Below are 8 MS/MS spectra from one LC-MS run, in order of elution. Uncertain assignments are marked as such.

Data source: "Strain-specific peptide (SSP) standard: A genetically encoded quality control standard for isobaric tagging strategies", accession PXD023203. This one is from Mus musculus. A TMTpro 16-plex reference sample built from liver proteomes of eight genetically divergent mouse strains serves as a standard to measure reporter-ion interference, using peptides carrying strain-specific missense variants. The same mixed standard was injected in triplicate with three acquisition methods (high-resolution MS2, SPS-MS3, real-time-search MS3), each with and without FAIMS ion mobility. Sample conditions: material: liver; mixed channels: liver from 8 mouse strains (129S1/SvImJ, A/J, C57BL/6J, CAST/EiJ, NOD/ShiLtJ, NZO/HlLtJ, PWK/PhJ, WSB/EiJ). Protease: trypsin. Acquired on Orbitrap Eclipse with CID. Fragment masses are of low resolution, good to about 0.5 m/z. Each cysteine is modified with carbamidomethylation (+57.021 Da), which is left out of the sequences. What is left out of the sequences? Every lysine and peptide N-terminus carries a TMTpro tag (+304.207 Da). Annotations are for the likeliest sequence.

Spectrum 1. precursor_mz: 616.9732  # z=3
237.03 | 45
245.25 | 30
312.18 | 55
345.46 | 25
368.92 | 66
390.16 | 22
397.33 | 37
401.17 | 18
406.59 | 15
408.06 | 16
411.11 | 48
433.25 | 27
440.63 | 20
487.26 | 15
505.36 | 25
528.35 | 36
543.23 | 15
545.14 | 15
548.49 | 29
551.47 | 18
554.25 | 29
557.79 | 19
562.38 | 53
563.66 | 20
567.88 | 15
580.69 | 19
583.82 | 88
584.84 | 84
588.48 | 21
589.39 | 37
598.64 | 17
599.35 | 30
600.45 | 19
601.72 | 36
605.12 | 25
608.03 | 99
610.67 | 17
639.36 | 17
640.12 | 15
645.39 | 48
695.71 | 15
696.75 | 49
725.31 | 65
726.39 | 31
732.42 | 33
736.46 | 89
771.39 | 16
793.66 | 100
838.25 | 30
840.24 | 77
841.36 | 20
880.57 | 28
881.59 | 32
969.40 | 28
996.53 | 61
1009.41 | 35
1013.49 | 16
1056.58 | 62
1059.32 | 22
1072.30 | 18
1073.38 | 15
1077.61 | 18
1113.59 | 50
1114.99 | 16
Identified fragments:
- 312.18: y2
- 368.92: y6(2+)
- 397.33: y7(2+)
- 411.11: y3
- 433.25: b1
- 440.63: y8(2+)
- 505.36: y9(2+)
- 548.49: b7-H2O(2+)
- 562.38: b2
- 639.36: y5
- 725.31: b3
- 726.39: b3+i
- 736.46: y6
- 793.66: y7
- 838.25: b12(2+)
- 840.24: b4
- 841.36: b4+i
- 880.57: y8
- 969.40: b5
- 1009.41: y9
- 1056.58: b6
- 1113.59: b7
Possible sequences:
1. QEYDESGPS(+27.99)IVHR	fairly confident
Modified residues: formylation on S9
Formula: C73[13C]7H122N20[15N]2O28
Intensity explained: 45%
Bond coverage: 11 of 12

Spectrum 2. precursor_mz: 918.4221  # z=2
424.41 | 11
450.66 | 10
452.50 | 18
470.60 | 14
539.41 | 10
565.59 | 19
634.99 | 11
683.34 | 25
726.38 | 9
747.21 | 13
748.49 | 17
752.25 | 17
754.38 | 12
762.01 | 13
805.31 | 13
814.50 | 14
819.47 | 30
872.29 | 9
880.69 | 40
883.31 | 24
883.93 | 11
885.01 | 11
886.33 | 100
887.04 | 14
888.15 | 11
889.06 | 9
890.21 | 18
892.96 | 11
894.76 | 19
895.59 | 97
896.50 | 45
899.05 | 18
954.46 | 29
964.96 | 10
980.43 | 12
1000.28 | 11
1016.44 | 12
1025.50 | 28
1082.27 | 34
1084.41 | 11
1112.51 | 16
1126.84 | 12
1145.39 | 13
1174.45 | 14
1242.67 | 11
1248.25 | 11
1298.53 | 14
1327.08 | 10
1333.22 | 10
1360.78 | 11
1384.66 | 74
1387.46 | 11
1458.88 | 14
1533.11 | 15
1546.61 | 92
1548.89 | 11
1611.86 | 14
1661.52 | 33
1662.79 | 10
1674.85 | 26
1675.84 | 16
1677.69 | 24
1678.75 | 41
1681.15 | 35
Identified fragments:
- 424.41: a1
- 539.41: b2
- 726.38: a4
- 754.38: b4
- 883.31: b5
- 954.46: b6
- 1025.50: b7
- 1082.27: y10
- 1112.51: b8
- 1384.66: y13
- 1546.61: b12
- 1661.52: b13
Possible sequences:
1. FSSQEAASS(+27.99)FGDDR	leaning
2. FSSQEAAS(+27.99)SFGDDR	doubtful
These differ only in where the modification sits.

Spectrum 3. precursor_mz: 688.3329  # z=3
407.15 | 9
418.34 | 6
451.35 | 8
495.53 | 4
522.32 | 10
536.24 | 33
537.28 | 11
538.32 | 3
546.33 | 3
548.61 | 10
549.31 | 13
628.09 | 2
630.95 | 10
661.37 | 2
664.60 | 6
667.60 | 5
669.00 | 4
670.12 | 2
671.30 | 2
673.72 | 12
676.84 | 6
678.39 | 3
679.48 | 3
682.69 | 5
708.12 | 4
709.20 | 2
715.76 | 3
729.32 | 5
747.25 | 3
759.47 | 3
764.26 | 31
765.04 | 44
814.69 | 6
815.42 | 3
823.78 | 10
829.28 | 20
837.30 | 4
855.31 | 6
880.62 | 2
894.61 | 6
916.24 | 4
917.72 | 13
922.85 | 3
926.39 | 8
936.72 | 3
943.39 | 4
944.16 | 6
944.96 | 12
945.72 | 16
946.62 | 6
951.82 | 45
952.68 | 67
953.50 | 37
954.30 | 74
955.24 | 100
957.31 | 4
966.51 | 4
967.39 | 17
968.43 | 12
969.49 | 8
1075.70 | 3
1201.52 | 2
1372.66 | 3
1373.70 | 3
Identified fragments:
- 407.15: y3
- 418.34: b1
- 536.24: y4
- 537.28: y4+i
- 546.33: b2
- 548.61: b8(2+)
- 678.39: b10(2+)
- 729.32: b5-H2O
- 759.47: y14(2+)
- 764.26: b12(2+)
- 823.78: y15(2+)
- 829.28: b13(2+) or b6-NH3
- 894.61: b14(2+)
- 917.72: a7
- 944.96: b15(2+)
- 945.72: b7
- 946.62: b7+i
- 967.39: y8
- 968.43: y8+i
Possible sequences:
1. IQGGSVVEMQGDEMTR with a sodium ion in place of a proton (+21.982 Da); the site is not settled	tentative

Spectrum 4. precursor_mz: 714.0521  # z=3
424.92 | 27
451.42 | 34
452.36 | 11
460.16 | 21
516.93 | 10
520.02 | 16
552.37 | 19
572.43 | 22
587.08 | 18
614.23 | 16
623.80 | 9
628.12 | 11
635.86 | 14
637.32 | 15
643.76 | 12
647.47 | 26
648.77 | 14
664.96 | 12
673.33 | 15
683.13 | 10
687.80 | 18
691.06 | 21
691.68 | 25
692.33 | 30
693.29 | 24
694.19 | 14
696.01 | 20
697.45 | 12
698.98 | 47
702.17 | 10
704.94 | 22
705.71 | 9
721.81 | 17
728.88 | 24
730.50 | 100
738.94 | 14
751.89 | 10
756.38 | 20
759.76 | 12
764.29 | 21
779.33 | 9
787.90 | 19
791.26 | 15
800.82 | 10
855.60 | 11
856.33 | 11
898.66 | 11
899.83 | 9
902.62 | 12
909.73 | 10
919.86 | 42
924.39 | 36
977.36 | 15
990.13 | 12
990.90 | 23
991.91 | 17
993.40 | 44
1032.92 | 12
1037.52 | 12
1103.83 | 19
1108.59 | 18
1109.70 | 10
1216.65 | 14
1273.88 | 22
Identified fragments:
- 647.47: b3
- 730.50: y8
- 902.62: b7-NH3 or b17-H2O(2+)
- 919.86: b7
- 924.39: y10
- 1037.52: y11
- 1103.83: b9
- 1108.59: y12
- 1109.70: y12+i
- 1273.88: b11
Possible sequences:
1. T(+27.99)NVSGGAIALGHPLGGSGSR	doubtful
2. TNVS(+27.99)GGAIALGHPLGGSGSR	doubtful
These differ only in where the modification sits.

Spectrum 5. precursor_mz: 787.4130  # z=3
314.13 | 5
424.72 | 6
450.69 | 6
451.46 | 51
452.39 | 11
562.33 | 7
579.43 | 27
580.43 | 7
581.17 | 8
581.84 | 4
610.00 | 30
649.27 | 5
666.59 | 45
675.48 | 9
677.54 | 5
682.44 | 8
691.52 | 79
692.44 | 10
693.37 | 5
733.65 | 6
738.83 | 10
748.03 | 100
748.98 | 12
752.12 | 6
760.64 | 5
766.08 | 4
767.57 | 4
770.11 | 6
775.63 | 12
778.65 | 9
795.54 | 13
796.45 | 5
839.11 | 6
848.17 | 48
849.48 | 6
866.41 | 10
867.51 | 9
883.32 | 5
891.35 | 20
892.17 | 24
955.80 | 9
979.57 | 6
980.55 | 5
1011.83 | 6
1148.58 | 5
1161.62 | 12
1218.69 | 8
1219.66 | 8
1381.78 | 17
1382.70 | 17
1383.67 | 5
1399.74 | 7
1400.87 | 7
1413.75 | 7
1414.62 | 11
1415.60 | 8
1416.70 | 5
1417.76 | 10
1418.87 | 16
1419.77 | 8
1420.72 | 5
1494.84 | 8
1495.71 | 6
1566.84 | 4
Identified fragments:
- 451.46: y1
- 452.39: y1+i
- 579.43: y2
- 580.43: y2+i
- 610.00: b10(2+)
- 666.59: y3
- 675.48: b4
- 682.44: b11-H2O(2+)
- 691.52: b11(2+)
- 748.03: b12(2+)
- 775.63: a5
- 795.54: y4
- 796.45: y4+i
- 839.11: b14-H2O(2+)
- 848.17: b14(2+)
- 849.48: y5-NH3
- 891.35: b15(2+)
- 955.80: b16(2+) or y15-H2O(2+)
- 979.57: y6
- 1161.62: b9
- 1218.69: b10
- 1219.66: b10+i
- 1381.78: b11
- 1382.70: b11+i
- 1494.84: b12
- 1495.71: b12+i
Possible sequences:
1. AGLEQGS(+27.99)DAGYLAESQK	fairly confident
Modified residues: formylation on S7
Formula: C89[13C]14H164N22[15N]4O36
Intensity explained: 67%
Bond coverage: 9 of 16

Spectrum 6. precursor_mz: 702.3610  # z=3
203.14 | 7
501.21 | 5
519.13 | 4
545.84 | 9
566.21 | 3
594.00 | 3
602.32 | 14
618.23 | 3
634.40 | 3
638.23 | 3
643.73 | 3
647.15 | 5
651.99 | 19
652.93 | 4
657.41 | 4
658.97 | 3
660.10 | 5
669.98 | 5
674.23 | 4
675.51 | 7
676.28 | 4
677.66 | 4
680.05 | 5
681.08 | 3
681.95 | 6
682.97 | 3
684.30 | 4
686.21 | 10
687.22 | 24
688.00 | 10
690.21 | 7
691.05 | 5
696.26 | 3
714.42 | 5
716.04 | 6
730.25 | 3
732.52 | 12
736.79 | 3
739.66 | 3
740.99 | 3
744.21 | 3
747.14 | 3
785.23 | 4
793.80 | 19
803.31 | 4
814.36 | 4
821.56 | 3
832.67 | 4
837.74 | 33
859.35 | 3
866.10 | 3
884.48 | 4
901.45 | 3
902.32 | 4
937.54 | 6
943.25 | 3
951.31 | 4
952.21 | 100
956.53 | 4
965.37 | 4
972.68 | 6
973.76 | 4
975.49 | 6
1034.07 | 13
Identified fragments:
- 203.14: y2
- 545.84: b8(2+)
- 602.32: b9(2+)
- 651.99: b10(2+)
- 657.41: y7-H2O
- 675.51: y7
- 687.22: b11(2+)
- 714.42: y8-H2O
- 732.52: y8
- 793.80: b14(2+)
- 837.74: b15(2+)
- 952.21: b17(2+)
Possible sequences:
1. QVADEGDALVAGGVSQTPS	fairly confident
Modified residues: only the fixed ones
Formula: C82[13C]7H146N22[15N]2O34
Intensity explained: 53%
Bond coverage: 8 of 18

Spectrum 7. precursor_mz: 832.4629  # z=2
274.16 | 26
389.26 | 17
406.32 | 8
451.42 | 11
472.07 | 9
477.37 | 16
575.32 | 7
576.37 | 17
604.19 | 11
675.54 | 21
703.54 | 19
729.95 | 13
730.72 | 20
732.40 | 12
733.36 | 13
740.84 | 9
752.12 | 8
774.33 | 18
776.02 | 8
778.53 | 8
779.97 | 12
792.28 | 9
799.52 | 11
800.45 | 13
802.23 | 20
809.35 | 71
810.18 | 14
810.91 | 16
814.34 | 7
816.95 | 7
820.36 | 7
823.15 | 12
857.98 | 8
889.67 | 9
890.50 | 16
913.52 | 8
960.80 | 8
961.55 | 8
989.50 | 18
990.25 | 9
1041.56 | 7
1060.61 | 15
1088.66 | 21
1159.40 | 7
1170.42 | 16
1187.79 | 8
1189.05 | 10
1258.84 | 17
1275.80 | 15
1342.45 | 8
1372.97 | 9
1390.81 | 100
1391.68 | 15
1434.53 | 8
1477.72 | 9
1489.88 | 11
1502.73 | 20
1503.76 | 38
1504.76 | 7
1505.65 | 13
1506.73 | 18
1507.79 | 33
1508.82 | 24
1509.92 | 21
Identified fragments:
- 274.16: y2
- 389.26: y3
- 406.32: b1
- 477.37: b2
- 576.37: b3
- 675.54: b4
- 890.50: y8
- 960.80: b7
- 989.50: y9
- 1041.56: b8-H2O
- 1088.66: y10
- 1187.79: y11
- 1258.84: y12
- 1275.80: b10
- 1390.81: b11
- 1391.68: b11+i
- 1489.88: b12
Possible sequences:
1. TAVVVGT(+27.99)VTDDVR	leaning
2. TAVVVGTVT(+27.99)DDVR	doubtful
These differ only in where the modification sits.

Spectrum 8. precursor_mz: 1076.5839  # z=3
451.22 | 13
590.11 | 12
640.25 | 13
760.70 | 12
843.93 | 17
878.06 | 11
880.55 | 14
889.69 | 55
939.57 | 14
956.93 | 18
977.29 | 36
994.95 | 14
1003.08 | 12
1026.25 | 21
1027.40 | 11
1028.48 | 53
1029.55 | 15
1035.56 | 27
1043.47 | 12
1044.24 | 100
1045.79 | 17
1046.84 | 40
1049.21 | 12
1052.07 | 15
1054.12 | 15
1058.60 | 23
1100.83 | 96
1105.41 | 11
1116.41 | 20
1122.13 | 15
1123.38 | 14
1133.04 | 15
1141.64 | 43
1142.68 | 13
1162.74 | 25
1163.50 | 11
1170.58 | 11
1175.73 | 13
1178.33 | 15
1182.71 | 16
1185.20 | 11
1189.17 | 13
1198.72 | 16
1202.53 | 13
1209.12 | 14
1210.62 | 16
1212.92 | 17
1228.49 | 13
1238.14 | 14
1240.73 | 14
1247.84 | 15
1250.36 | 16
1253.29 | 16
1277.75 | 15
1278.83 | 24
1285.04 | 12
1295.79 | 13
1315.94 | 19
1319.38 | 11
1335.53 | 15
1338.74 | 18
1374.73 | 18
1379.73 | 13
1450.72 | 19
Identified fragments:
- 889.69: b13(2+)
- 994.95: b15(2+)
- 1028.48: y10
- 1029.55: y10+i
- 1044.24: b16(2+)
- 1100.83: b17(2+)
- 1141.64: y11
- 1142.68: y11+i
- 1240.73: y12
- 1277.75: b20(2+)
- 1278.83: b9
- 1335.53: b21(2+)
- 1450.72: y14
Possible sequences:
1. HVPEEVLAVLEQEPIVLPAWDPMGALA	fairly confident
Modified residues: only the fixed ones
Formula: C143[13C]7H236N32[15N]2O42S
Intensity explained: 37%
Bond coverage: 7 of 26